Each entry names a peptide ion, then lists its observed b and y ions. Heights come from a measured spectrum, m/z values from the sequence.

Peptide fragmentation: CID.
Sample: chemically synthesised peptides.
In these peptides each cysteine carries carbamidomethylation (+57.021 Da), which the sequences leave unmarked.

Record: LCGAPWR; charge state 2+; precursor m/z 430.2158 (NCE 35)
```
1) [746.340,60] [y6]
2) [586.310,999] [y5]
3) [529.288,40] [y4]
4) [458.251,260] [y3]
5) [402.181,150] [b4]
6) [373.674,270] [y6^2]
7) [331.143,40] [b3]
8) [274.122,370] [b2]
```

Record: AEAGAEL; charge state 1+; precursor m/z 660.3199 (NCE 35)
```
1) [529.225,999] [b6]
2) [460.240,410] [y5]
3) [400.183,310] [b5]
4) [389.203,50] [y4]
5) [332.182,20] [y3]
6) [329.146,200] [b4]
7) [272.124,50] [b3]
8) [261.145,20] [y2]
9) [201.087,40] [b2]
```

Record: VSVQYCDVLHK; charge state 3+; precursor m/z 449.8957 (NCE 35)
```
1) [934.445,73] [y7]
2) [852.356,15] [b7]
3) [771.382,29] [y6]
4) [611.351,44] [y5]
5) [601.287,29] [b10^2]
6) [581.290,999] [y9^2]
7) [531.755,132] [y8^2]
8) [496.324,29] [y4]
9) [467.726,103] [y7^2]
10) [414.235,44] [b4]
11) [397.256,29] [y3]
12) [386.195,29] [y6^2]
13) [284.172,29] [y2]
14) [248.666,29] [y4^2]
15) [187.108,162] [b2]
```

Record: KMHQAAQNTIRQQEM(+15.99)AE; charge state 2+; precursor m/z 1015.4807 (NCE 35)
```
1) [1901.859,11] [y16]
2) [1770.819,21] [y15]
3) [1664.828,42] [b14]
4) [1633.760,138] [y14]
5) [1535.786,96] [b13]
6) [1505.701,308] [y13]
7) [1434.664,244] [y12]
8) [1407.727,159] [b12]
9) [1363.627,202] [y11]
10) [1279.669,223] [b11]
11) [1235.568,213] [y10]
12) [1123.568,351] [b10]
13) [1121.526,117] [y9]
14) [1020.478,32] [y8]
15) [951.433,372] [y16^2]
16) [941.954,999] [b16^2]
17) [907.394,436] [y7]
18) [906.436,617] [b15^2]
19) [885.913,850] [y15^2]
20) [832.918,542] [b14^2]
21) [817.384,21] [y14^2]
22) [795.393,149] [b7]
23) [768.397,330] [b13^2]
24) [753.354,21] [y13^2]
25) [751.293,96] [y6]
26) [704.367,32] [b12^2]
27) [667.334,106] [b6]
28) [640.338,21] [b11^2]
29) [623.234,21] [y5]
30) [596.297,106] [b5]
31) [562.287,21] [b10^2]
32) [561.266,32] [y9^2]
33) [525.260,64] [b4]
34) [495.176,11] [y4]
35) [397.202,106] [b3]
36) [366.133,11] [y3]
```

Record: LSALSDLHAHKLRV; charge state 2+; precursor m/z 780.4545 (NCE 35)
```
1) [1288.748,30] [y11]
2) [1286.722,10] [b12]
3) [1175.664,190] [y10]
4) [1173.637,110] [b11]
5) [1088.632,160] [y9]
6) [1045.542,160] [b10]
7) [973.605,549] [y8]
8) [908.484,290] [b9]
9) [860.521,450] [y7]
10) [837.446,260] [b8]
11) [723.462,589] [y6]
12) [721.915,999] [b13^2]
13) [700.388,80] [b7]
14) [680.396,240] [y12^2]
15) [652.425,500] [y5]
16) [644.878,240] [y11^2]
17) [643.864,30] [b12^2]
18) [588.336,230] [y10^2]
19) [587.304,170] [b6]
20) [544.820,50] [y9^2]
21) [523.275,20] [b10^2]
22) [515.366,220] [y4]
23) [487.306,130] [y8^2]
24) [472.277,20] [b5]
25) [454.745,10] [b9^2]
26) [430.764,60] [y7^2]
27) [387.271,130] [y3]
28) [385.245,50] [b4]
29) [274.187,60] [y2]
30) [272.160,30] [b3]
```

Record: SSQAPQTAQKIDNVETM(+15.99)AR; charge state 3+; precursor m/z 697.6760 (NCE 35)
```
1) [1027.517,10] [b10]
2) [958.955,150] [b18^2]
3) [951.420,120] [y8]
4) [923.436,30] [b17^2]
5) [899.422,40] [b9]
6) [894.949,280] [y16^2]
7) [859.431,999] [y15^2]
8) [849.918,50] [b16^2]
9) [836.393,80] [y7]
10) [810.904,10] [y14^2]
11) [799.394,60] [b15^2]
12) [746.875,40] [y13^2]
13) [734.873,160] [b14^2]
14) [722.350,40] [y6]
15) [685.339,130] [b13^2]
16) [660.832,50] [y11^2]
17) [628.318,100] [b12^2]
18) [623.282,260] [y5]
19) [599.278,20] [b6]
20) [596.803,70] [y10^2]
21) [570.804,30] [b11^2]
22) [514.262,10] [b10^2]
23) [494.239,60] [y4]
24) [393.191,10] [y3]
25) [374.167,110] [b4]
26) [361.679,20] [y6^2]
27) [303.130,20] [b3]
```

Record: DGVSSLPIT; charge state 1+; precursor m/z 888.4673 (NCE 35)
```
1) [769.409,746] [b8]
2) [716.419,38] [y7]
3) [656.325,76] [b7]
4) [617.350,63] [y6]
5) [559.272,999] [b6]
6) [530.318,25] [y5]
7) [446.188,38] [b5]
8) [443.286,114] [y4]
9) [359.156,38] [b4]
10) [330.202,354] [y3]
11) [272.124,25] [b3]
```

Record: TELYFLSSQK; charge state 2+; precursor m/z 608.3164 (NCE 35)
```
1) [1069.520,310] [b9]
2) [985.535,999] [y8]
3) [941.461,30] [b8]
4) [872.451,769] [y7]
5) [854.429,170] [b7]
6) [767.397,320] [b6]
7) [709.388,729] [y6]
8) [654.313,130] [b5]
9) [562.320,310] [y5]
10) [557.793,60] [y9^2]
11) [507.245,260] [b4]
12) [493.271,100] [y8^2]
13) [449.235,519] [y4]
14) [362.203,300] [y3]
15) [355.198,20] [y6^2]
16) [344.182,310] [b3]
17) [275.171,20] [y2]
18) [231.098,410] [b2]
```

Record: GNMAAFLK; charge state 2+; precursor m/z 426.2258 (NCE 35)
```
1) [705.339,60] [b7]
2) [680.380,759] [y6]
3) [592.255,40] [b6]
4) [549.340,999] [y5]
5) [478.302,979] [y4]
6) [445.186,70] [b5]
7) [407.265,260] [y3]
8) [397.715,70] [y7^2]
9) [374.149,140] [b4]
10) [340.694,170] [y6^2]
11) [303.112,290] [b3]
12) [275.173,70] [y5^2]
13) [260.197,100] [y2]
14) [172.072,340] [b2]
15) [147.113,80] [y1]
```

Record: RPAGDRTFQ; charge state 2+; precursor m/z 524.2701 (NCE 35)
```
1) [901.464,51] [b8]
2) [891.432,724] [y8]
3) [794.379,184] [y7]
4) [723.342,92] [y6]
5) [666.321,41] [y5]
6) [653.348,31] [b6]
7) [551.294,571] [y4]
8) [497.247,764] [b5]
9) [451.236,479] [b8^2]
10) [446.220,999] [y8^2]
11) [397.693,20] [y7^2]
12) [395.193,10] [y3]
13) [382.220,41] [b4]
14) [377.701,102] [b7^2]
15) [333.664,10] [y5^2]
16) [327.178,143] [b6^2]
17) [325.198,20] [b3]
18) [294.145,51] [y2]
19) [276.150,31] [y4^2]
20) [254.161,102] [b2]
21) [249.127,20] [b5^2]
22) [191.614,10] [b4^2]
```